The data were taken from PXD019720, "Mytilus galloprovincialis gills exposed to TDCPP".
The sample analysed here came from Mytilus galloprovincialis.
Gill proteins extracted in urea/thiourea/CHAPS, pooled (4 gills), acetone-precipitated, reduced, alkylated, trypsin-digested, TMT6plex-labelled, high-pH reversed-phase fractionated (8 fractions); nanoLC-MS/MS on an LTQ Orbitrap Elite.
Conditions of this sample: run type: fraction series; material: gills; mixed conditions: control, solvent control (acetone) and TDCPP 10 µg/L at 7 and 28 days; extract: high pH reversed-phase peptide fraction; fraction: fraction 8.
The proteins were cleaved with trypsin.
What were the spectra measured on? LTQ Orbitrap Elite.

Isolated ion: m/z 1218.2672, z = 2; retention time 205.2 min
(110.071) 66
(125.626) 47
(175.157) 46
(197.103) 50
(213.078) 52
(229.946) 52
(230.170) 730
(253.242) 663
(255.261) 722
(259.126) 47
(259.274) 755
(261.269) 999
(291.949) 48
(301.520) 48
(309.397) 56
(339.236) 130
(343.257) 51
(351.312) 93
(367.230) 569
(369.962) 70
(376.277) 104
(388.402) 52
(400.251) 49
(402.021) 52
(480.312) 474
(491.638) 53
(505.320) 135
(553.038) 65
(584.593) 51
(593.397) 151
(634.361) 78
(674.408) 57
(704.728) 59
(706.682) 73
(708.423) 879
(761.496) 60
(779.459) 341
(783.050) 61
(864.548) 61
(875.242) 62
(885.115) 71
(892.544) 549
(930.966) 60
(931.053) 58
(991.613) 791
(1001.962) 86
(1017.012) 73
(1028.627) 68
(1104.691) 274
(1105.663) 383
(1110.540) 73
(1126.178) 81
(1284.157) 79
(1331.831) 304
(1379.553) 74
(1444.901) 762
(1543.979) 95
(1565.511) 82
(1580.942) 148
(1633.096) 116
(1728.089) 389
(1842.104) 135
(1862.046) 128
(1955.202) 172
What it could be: {"(+229.16)-HLLDALVLLINK(+229.16)EEK(+229.16)": "99%"}
Molecular formula: C104[13C]12H198N23[15N]3O29 | Error: +2.7 ppm | Intensity explained: 55% | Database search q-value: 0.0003 | Protein: Cofilin (MGAL_10B014486, A0A8B6CVU1) | Position in protein: 28-42
Fragment assignments: 110.071 = immonium H, 230.170 = whole tag, 339.236 = a1+, 367.230 = b1+, 376.277 = y1+, 480.312 = b2+, 505.320 = y2+, 593.397 = b3+, 634.361 = y3+, 708.423 = b4+, 779.459 = b5+, 864.548 = y11++, 892.544 = b6+, 991.613 = b7+, 1104.691 = b8+, 1105.663 = y5+, 1331.831 = y7+, 1444.901 = b11+, 1543.979 = y9+, 1728.089 = y11+